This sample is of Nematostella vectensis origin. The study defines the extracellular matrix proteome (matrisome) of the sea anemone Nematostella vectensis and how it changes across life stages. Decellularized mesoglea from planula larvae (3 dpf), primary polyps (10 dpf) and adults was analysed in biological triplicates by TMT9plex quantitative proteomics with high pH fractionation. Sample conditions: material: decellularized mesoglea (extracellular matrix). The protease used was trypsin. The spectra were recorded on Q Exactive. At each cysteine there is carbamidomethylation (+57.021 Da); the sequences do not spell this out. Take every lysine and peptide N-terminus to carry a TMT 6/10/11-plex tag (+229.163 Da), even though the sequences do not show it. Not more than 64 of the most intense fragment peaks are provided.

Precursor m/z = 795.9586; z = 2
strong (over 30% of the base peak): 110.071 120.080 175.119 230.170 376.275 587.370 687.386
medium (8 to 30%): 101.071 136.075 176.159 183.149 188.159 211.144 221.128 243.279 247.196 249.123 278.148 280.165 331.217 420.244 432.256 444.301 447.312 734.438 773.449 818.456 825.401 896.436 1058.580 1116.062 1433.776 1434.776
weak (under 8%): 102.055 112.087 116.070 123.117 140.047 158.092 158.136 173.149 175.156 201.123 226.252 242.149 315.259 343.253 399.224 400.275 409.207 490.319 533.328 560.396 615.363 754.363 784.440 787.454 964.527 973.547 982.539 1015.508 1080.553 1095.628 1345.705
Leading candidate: W(kyn)IGLDLVEGTVR, uncertain
Measured neutral mass: 1589.903 Da
Fragment ions: intact tag = 230.170, y1 = 175.119, b1 = 420.244, y7 = 773.449, y4 = 432.256, b5 = 818.456, y10 = 1058.580, imm E = 102.055, y1-NH3 = 158.092, b2 = 533.328, imm R-NH3 = 112.087